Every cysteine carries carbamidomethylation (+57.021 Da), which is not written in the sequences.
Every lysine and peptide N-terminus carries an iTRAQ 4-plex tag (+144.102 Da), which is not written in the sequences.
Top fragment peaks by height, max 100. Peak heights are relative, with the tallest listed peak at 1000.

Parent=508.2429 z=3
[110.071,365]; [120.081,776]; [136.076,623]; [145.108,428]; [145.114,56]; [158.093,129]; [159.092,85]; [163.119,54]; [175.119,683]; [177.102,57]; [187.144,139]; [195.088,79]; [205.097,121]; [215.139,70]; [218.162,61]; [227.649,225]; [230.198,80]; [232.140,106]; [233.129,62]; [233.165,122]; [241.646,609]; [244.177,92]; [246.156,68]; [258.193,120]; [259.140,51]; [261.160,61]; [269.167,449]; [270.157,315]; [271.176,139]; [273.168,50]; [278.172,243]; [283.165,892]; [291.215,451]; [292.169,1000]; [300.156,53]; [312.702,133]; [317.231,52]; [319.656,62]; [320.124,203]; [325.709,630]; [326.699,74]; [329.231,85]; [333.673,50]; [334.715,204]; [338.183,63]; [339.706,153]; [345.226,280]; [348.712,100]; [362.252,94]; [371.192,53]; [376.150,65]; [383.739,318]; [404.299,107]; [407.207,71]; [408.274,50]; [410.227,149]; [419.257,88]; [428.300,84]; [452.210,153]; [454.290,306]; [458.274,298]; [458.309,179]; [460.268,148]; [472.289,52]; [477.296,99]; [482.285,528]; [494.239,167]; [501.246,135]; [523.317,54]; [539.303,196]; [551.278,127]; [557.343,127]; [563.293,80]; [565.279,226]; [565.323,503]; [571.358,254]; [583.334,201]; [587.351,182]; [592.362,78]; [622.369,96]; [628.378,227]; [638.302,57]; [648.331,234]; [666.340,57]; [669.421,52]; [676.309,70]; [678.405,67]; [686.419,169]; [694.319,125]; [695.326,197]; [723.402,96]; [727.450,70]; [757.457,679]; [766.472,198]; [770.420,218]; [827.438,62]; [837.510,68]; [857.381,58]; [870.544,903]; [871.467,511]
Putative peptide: FCLTYEASMTR (99%)
Modifications: only the fixed ones | Precursor error: -0.6 ppm | Matched intensity: 19% | Cleavages seen: 7 of 10 | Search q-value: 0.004
Ions assigned: 175.12 -> y1 | 407.21 -> y3 | 494.24 -> y4 | 565.28 -> y5 | 694.32 -> y6 | 857.38 -> y7 | 452.21 -> b2 | 666.34 -> b4 | 158.09 -> y1-NH3 | 259.14 -> y2-NH3 | 676.31 -> y6-H2O | 648.33 -> b4-H2O | 120.08 -> immonium F | 136.08 -> immonium Y | 145.11 -> intact tag

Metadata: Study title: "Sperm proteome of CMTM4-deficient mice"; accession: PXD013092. The analysed material came from Mus musculus. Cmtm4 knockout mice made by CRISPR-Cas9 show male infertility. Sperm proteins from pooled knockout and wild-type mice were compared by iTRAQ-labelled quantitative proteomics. Conditions of this sample: material: sperm; itraq mix: Cmtm4 knockout and wild type. The protease used was trypsin. Instrument | Q Exactive.